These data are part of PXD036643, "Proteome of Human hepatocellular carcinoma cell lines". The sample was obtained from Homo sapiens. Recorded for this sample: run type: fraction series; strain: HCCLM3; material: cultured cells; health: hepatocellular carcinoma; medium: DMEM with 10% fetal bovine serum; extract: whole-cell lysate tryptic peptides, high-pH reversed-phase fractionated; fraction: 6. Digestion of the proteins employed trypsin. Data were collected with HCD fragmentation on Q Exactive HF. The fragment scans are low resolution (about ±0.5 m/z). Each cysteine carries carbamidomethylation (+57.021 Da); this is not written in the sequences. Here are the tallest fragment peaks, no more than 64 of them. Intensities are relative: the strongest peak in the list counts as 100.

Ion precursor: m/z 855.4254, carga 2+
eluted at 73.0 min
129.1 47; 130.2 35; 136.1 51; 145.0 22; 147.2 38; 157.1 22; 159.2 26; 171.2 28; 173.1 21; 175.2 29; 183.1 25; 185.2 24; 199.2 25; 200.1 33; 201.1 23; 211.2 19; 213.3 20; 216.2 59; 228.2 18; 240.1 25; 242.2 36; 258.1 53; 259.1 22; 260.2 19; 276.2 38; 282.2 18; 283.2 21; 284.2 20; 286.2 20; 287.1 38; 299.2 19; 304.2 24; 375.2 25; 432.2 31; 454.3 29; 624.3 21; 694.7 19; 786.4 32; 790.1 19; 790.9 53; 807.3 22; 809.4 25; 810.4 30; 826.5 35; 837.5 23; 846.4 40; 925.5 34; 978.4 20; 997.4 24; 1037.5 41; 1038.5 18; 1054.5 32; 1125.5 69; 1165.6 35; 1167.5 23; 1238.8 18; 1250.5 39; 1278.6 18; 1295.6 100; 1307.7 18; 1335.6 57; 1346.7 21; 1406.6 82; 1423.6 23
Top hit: unidentified
Precursor neutral mass: 1708.836 Da